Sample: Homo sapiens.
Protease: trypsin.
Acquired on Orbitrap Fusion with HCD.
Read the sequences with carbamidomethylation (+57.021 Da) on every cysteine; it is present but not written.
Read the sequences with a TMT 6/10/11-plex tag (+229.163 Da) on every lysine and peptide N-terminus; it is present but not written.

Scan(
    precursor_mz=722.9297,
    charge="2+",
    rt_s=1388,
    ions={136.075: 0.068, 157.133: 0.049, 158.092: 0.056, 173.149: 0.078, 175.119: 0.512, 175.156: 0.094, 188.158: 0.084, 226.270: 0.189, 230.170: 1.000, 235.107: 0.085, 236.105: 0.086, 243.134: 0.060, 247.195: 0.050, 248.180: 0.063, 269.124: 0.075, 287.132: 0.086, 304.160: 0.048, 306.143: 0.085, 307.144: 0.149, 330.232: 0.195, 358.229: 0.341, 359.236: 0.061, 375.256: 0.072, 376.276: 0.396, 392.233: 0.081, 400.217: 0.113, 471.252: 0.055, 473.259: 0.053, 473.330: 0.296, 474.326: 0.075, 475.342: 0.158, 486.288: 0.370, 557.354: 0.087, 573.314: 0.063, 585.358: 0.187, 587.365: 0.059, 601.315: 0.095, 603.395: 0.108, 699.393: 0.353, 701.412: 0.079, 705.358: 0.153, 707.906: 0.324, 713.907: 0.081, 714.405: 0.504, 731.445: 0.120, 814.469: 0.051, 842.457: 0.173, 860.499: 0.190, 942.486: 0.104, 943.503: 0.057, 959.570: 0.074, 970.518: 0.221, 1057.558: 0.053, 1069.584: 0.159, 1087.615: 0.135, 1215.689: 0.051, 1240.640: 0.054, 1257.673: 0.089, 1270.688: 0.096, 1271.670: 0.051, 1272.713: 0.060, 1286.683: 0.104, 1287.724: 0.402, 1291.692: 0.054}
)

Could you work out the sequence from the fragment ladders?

Charge 2+ and m/z 722.9297 put the neutral mass of the precursor at 1443.845 Da.

y ladder, starting at 19.018 for water plus a proton, read from the C-terminus:
y1 376.276: +357.258 = K(+229.16)
y2 475.342: +99.066 = V
y3 603.395: +128.053 = Q
y5 860.499: +257.104 = a mass that would fit A + W, or E + Q
y6 959.570: +99.071 = V
y7 1087.615: +128.045 = Q
Mass difference, last y ion to MH+: 357.24 = Q with the terminal +229.16

From the N-terminus, the b series, with one proton (1.007) as its origin:
b1 358.229: +357.222 = Q with the terminal +229.16
b2 486.288: +128.059 = Q
b3 585.358: +99.070 = V
b4 714.405: +129.047 = E
b5 842.457: +128.052 = Q
b6 970.518: +128.061 = Q
b7 1069.584: +99.066 = V
From the last b ion to the whole peptide (MH+, less water): 357.26 = K(+229.16)

So the match is QQVEQQVK, and its mass works out to 1443.845 Da.

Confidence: very strong
Explained peaks: 230.170 -> whole tag; 330.232 -> a1; 358.229 -> b1; 376.276 -> y1; 475.342 -> y2; 486.288 -> b2; 557.354 -> a3; 585.358 -> b3; 603.395 -> y3; 714.405 -> b4; 842.457 -> b5; 860.499 -> y5; 959.570 -> y6; 970.518 -> b6; 1069.584 -> b7; 1087.615 -> y7